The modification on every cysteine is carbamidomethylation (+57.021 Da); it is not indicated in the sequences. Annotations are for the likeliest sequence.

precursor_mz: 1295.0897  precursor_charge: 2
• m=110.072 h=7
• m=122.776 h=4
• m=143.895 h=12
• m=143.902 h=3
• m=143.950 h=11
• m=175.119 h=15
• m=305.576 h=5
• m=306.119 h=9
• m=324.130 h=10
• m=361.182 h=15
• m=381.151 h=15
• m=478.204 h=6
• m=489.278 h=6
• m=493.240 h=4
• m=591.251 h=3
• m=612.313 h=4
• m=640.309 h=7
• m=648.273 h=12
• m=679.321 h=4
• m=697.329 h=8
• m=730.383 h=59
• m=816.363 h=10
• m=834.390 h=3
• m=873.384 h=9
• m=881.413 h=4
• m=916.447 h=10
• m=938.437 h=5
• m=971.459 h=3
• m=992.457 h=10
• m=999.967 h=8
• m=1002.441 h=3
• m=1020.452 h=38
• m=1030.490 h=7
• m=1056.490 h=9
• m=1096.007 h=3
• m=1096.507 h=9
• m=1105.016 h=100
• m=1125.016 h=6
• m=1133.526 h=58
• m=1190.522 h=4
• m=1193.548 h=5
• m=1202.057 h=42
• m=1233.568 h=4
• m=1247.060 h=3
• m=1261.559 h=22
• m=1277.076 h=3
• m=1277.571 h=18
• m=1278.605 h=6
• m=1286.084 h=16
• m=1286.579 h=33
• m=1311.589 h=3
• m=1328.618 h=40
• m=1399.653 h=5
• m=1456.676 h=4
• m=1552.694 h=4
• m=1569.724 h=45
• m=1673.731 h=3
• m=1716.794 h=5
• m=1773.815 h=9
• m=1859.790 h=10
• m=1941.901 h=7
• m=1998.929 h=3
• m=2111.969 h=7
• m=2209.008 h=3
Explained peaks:
- H immonium, 110.072
- y1+, 175.119
- b3-H2O+, 306.119
- b3+, 324.130
- y3+, 361.182
- b4+, 381.151
- b5+, 478.204
- y4+, 489.278
- internal PP[Oxidation]GPAG, 493.240
- b6+, 591.251
- b7+, 648.273
- y7+, 730.383
- b9+, 816.363
- b10+, 873.384
- y9+, 916.447
- y20++, 971.459
- a11+, 992.457
- y21++, 999.967
- b11-H2O+, 1002.441
- b11+, 1020.452
- y10+, 1030.490
- y22++, 1056.490
- y23-H2O++, 1096.007
- y23-NH3++, 1096.507
- y23++, 1105.016
- y24-NH3++, 1125.016
- y24++, 1133.526
- b13+, 1190.522
- y25-NH3++, 1193.548
- y25++, 1202.057
- a14+, 1233.568
- b14+, 1261.559
- precursor-H2O++, 1286.084
- precursor-NH3++, 1286.579
- y13-NH3+, 1311.589
- y13+, 1328.618
- y14+, 1399.653
- y15+, 1456.676
- y16-NH3+, 1552.694
- y16+, 1569.724
- b18+, 1673.731
- y17+, 1716.794
- y18+, 1773.815
- b20+, 1859.790
- y20+, 1941.901
- y21+, 1998.929
- y22+, 2111.969
- y23+, 2209.008
Leading candidate: GEHGPP[Oxidation]GPAGFP[Oxidation]GAP[Oxidation]GQNGEP[Oxidation]GAKGER (confidence 75%) or something else (confidence 25%)

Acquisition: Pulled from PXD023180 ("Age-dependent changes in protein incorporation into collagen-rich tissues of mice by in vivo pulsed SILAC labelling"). Species sampled: Mus musculus. Sample details: treatment: pulsed SILAC heavy lysine diet. Proteins were cut into peptides with trypsin. Frag. method: HCD.